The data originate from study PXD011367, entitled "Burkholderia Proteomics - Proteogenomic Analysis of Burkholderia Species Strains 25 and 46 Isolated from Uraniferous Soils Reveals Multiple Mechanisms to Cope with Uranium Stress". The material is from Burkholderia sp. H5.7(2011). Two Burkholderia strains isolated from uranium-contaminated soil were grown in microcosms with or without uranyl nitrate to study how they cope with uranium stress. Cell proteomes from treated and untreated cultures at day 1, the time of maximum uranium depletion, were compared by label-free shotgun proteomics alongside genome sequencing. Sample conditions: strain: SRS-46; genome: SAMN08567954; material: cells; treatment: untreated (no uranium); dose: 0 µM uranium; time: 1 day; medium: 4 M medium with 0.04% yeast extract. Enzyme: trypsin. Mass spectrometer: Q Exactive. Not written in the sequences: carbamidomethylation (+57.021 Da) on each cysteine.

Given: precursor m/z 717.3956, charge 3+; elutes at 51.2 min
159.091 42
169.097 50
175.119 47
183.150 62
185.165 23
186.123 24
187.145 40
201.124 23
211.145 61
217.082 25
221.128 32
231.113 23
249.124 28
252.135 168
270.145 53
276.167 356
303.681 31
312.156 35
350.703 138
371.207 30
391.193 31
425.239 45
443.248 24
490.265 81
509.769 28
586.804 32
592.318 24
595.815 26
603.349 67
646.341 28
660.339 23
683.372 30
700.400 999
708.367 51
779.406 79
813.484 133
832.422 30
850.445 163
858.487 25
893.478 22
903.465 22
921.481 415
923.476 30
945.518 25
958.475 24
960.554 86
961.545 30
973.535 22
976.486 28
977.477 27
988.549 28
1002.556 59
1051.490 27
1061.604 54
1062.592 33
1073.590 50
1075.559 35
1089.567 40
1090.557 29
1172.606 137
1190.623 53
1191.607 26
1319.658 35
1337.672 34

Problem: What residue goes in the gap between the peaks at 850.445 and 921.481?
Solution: Taking the difference yields 71.036, in agreement with alanine (A), residue mass 71.037.

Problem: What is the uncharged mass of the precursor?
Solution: 2149.165 Da; that is (m/z − 1.00728) times 3.

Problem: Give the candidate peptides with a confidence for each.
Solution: DTLLQHAAAPATFLPLVDTR - high, 99%

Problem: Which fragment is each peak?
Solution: {"y1": 175.119, "y2": 276.167, "y3": 391.193, "y4": 490.265, "y5": 603.349, "y6": 700.400, "y6++": 350.703, "y7": 813.484, "y8": 960.554, "y9": 1061.604, "b2": 217.082, "b4": 443.248, "b6": 708.367, "b7": 779.406, "b8": 850.445, "b9": 921.481, "b10++": 509.769, "b11": 1089.567, "b12": 1190.623, "b12++": 595.815, "b13": 1337.672, "y6-NH3": 683.372, "b3-H2O": 312.156, "b4-H2O": 425.239, "b8-H2O": 832.422, "b9-H2O": 903.465, "b12-H2O": 1172.606, "b12-H2O++": 586.804, "b13-H2O": 1319.658, "b13-H2O++": 660.339, "int AP": 169.097, "int LP-CO": 183.150, "int LP": 211.145, "int TF-CO": 221.128, "int TF-H2O": 231.113, "int TF": 249.124, "int PAT-H2O": 252.135, "int PAT": 270.145}

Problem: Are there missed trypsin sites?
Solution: It has none.

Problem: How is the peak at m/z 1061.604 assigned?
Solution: Assignment for m/z 1061.604: y9, i.e. the last 9 residues (TFLPLVDTR), charge 1+.

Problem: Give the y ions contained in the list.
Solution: y1, y2, y3, y4, y5, y6, y7, y8 and y9.